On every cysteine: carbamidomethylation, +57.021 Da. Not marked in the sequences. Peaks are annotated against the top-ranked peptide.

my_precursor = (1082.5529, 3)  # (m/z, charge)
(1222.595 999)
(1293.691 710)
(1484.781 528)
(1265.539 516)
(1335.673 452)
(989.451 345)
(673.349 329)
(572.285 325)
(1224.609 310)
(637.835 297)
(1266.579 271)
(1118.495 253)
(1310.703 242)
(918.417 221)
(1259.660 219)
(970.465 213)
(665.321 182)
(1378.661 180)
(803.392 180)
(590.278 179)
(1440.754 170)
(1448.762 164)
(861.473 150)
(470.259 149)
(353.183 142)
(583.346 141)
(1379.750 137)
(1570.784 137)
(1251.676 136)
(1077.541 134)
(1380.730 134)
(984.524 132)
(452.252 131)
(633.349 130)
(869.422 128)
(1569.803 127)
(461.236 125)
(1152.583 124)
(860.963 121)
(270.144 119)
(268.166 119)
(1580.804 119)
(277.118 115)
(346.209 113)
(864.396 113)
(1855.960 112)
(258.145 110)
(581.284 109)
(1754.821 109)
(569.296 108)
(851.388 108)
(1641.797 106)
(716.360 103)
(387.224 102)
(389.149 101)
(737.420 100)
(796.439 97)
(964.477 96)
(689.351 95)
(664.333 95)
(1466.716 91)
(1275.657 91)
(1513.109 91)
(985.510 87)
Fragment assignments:
346.209: y3
461.236: y4
590.278: y5
689.351: y6
803.392: y7
918.417: y8
989.451: y9
1118.495: y10
1265.539: y11
1378.661: y12
1754.821: y15
270.144: b3
470.259: b5
583.346: b6
984.524: b9
1152.583: b11
633.349: b12²⁺
860.963: b16²⁺
258.145: y2-NH3
353.183: b4-H2O
452.252: b5-H2O
737.420: b14-H2O²⁺
Proposed peptide: PATTVLYTHPAILINDFLFEADNVEDAQK [99%]
PTMs: none
Formula: C148H225N35O47
Error: +2.4 ppm
Intensity explained: 31%
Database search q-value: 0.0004
Order not fixed by the main ion series: P1-T3, T4-V5, Y7-H9, P10-A11, N15-D16, A27-K29

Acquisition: Proteins were digested with trypsin. Ion dissociation was performed by HCD.